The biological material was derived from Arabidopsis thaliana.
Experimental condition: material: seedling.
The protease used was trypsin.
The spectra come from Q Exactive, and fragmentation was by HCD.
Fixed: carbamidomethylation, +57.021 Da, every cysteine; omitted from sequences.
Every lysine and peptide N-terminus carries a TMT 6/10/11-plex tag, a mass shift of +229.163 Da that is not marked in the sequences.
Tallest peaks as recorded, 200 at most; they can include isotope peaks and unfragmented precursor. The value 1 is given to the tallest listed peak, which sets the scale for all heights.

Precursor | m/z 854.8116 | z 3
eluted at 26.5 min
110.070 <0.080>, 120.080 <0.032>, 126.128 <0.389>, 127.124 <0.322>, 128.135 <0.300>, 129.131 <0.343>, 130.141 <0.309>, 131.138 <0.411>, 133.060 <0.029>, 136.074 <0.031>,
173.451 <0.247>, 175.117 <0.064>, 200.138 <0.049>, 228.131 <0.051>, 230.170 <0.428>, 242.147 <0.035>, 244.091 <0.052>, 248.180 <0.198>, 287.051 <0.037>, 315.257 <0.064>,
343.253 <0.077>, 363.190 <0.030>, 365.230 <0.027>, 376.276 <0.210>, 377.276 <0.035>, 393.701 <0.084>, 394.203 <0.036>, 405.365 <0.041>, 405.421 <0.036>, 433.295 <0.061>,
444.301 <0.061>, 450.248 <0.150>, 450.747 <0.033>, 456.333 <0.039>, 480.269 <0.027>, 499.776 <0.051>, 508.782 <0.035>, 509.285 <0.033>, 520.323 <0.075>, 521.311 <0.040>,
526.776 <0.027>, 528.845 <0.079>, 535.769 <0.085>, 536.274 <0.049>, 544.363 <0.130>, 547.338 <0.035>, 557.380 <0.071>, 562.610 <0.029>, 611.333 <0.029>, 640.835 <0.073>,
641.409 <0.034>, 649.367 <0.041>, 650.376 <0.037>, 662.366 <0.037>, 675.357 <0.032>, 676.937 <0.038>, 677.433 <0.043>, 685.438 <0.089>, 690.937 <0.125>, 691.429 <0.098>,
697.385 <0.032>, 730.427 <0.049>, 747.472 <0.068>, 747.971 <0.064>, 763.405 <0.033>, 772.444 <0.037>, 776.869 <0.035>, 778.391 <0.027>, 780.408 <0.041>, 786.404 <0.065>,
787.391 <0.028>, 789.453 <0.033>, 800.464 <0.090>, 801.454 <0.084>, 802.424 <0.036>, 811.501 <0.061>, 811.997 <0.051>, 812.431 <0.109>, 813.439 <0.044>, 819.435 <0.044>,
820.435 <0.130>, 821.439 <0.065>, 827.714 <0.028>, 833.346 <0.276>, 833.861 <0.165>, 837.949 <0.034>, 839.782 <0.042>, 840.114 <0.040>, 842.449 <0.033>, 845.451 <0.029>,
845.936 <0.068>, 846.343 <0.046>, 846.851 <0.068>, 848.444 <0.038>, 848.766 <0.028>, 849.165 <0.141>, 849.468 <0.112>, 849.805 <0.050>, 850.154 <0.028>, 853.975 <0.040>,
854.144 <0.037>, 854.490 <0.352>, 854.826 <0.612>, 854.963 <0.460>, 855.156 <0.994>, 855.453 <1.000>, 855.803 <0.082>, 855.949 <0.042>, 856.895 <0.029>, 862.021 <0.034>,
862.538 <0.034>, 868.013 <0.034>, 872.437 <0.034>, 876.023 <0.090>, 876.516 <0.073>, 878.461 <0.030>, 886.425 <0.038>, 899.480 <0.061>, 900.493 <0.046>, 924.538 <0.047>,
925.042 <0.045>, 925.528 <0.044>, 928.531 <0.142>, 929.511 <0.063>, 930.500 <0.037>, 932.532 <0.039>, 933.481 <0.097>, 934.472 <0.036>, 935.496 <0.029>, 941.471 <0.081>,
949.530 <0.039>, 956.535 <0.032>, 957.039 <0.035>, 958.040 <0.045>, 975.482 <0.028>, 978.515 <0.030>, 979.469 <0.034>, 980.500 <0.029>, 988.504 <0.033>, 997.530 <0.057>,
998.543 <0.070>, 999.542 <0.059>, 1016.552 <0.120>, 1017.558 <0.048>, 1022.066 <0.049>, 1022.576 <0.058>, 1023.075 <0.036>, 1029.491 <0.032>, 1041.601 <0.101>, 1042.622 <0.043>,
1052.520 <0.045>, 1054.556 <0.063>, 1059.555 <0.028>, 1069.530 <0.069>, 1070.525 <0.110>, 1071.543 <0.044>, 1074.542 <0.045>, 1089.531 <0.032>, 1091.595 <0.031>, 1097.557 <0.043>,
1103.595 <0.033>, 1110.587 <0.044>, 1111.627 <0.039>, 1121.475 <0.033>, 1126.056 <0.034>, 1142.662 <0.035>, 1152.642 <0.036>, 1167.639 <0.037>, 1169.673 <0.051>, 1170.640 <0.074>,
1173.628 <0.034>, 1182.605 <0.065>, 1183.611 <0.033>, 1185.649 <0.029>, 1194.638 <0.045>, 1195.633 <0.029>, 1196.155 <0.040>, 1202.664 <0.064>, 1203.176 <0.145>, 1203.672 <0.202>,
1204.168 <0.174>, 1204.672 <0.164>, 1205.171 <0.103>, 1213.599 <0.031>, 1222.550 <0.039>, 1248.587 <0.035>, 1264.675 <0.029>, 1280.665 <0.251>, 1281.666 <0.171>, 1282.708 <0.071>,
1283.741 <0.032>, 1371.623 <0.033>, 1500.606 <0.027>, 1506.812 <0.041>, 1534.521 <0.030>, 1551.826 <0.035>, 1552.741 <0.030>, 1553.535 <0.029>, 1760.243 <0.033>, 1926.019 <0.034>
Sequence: TLIQDQLQIPIHNQTLSTNR - probable
Modifications: only the fixed ones
Molecular formula: C108[13C]4H189N32[15N]O35
Error: +0.1 ppm
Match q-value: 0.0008
Identified fragments: 230.170 = intact tag; 131.138 = reporter; 126.128 = reporter; 129.131 = reporter; 127.124 = reporter; 130.141 = reporter; 128.135 = reporter; 1280.665 = y11; 1281.666 = y11 isotope; 928.531 = b6; 1070.525 = y9; 1041.601 = b7; 933.481 = y8; 800.464 = b5; 685.438 = b4; 535.769 = y9^2; 110.070 = imm H; 640.835 = y11^2; 557.380 = b3; 175.117 = y1; 444.301 = b2; 1169.673 = b8; 536.274 = y9^2 isotope; 1194.638 = b19^2; 1052.520 = y9-H2O; 819.435 = y7; 930.500 = y16-H2O^2; 1152.642 = b8-NH3; 697.385 = y12^2; 1185.649 = b19-H2O^2